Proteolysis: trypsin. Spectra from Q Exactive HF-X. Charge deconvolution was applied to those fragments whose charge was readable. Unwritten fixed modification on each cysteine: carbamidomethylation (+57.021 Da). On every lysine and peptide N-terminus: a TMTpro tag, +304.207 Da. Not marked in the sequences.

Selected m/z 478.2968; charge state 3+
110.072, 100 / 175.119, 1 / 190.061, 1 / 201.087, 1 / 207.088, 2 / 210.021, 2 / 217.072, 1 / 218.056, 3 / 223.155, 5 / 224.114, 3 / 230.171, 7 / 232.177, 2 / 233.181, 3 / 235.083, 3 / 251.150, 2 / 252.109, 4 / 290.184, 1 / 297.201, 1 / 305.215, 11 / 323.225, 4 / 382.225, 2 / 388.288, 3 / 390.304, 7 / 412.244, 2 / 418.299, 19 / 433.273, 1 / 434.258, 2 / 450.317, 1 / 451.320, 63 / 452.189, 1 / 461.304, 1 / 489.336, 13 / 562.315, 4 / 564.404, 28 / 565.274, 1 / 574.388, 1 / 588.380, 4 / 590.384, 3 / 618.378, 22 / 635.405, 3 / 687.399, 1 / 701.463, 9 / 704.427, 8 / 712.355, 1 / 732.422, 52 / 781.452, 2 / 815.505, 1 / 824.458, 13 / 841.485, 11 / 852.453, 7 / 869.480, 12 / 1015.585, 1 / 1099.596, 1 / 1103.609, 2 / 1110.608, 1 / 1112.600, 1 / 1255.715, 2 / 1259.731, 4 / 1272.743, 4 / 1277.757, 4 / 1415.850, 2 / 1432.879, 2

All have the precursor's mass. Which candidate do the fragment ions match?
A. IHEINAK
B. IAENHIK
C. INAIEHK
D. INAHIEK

Option: B; peptide: IAENHIK.

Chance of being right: 99%
Fragment ions: imm H = 110.072, y1 = 451.320, b4 = 732.422, y2 = 564.404, b3 = 618.378, b1 = 418.299, b2 = 489.336, b5 = 869.480, a5 = 841.485, whole tag = 305.215, y3 = 701.463, a4 = 704.427, a1 = 390.304, b5-NH3 = 852.453, HI-CO internal = 223.155, NH internal = 252.109, a3 = 590.384, NH-CO internal = 224.114, HI internal = 251.150, precursor = 1432.879, y6 = 1015.585, AENH internal = 452.189, y4 = 815.505, AE internal = 201.087